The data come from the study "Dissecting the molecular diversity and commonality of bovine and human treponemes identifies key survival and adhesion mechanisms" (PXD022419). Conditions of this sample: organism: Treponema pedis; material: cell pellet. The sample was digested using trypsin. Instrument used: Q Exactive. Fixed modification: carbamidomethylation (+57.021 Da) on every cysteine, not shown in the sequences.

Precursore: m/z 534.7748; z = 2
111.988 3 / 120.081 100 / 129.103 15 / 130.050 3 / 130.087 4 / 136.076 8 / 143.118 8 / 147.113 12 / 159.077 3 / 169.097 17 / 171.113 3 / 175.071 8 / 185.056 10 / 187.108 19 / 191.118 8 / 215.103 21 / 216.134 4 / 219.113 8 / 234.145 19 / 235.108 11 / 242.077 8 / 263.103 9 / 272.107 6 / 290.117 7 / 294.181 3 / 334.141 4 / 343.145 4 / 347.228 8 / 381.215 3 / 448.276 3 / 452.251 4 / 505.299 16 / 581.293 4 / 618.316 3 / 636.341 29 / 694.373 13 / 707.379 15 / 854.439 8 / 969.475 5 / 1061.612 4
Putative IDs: {"VDFAMGTLSK": 0.99}
Modifications: none | Formula: C47H77N11O15S | Calculated monoisotopic mass: 1067.5321 Da | Matched intensity: 76% | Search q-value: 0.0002 | Source protein: 8-amino-7-ketopelargonate synthase (TPE_1885, S6A8S9) | Residues: 228-237 | Neutral mass: 1067.535 Da | Stretches of unproven order: none
Fragment ions:
m/z 120.081: imm(F)
m/z 129.103: y1-H2O
m/z 130.087: y1-NH3
m/z 147.113: y1
m/z 159.077: internal-GT
m/z 187.108: a2
m/z 191.118: internal-FA-CO
m/z 215.103: b2
m/z 216.134: y2-H2O
m/z 219.113: internal-FA
m/z 234.145: y2
m/z 235.108: internal-DF-CO
m/z 263.103: internal-DF
m/z 272.107: internal-MGT-H2O
m/z 290.117: internal-MGT
m/z 334.141: internal-DFA
m/z 347.228: y3
m/z 448.276: y4
m/z 505.299: y5
m/z 636.341: y6
m/z 707.379: y7
m/z 854.439: y8
m/z 969.475: y9